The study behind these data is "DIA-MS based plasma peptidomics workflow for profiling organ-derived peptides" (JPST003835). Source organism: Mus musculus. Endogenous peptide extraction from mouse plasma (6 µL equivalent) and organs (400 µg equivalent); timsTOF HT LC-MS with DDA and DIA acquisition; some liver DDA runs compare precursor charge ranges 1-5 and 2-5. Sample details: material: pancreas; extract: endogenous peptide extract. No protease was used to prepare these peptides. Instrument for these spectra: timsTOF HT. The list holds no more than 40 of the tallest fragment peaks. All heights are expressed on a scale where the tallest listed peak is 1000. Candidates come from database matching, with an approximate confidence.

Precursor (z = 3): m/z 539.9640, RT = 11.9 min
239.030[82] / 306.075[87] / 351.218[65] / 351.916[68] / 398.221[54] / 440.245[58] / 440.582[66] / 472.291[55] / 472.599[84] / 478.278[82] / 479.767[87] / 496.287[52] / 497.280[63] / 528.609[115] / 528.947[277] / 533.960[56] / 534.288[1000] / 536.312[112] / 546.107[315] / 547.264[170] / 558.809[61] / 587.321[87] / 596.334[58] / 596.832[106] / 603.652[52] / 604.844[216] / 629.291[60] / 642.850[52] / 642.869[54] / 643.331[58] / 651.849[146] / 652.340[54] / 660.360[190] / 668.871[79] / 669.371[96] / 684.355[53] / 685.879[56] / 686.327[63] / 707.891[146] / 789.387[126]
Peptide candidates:
  [Gln->pyro-Glu]-QAVQHLEQKKLQQG, probability 0.99
Mods: cyclisation to pyroglutamate on the N-terminus
Formula: C70H116N22O22
Calculated monoisotopic mass: 1616.8635 Da
Precursor mass error: +4.1 ppm
Share of listed intensity explained: 54%
Cleavages seen: 8 of 13
Protein match: Nucleobindin-2 (Nucb2, P81117)
Protein's organism: Mus musculus
Measured neutral mass: 1616.870 Da
Residues whose order the peaks leave open: Q1-V3, L11-Q12, Q13-G14
Explained peaks:
precursor-17^3 534.288
y10^2 604.844
y11-17^2 660.360
b5 547.264
b12^2 707.891
b7 789.387
y9^2 536.312
y11^2 M+1 669.371
b10^2 587.321
y8^2 479.767
internal-VQHL 478.278
y11^2 668.871
y6^2 351.218
y10-17^2 596.334
precursor-18^3 533.960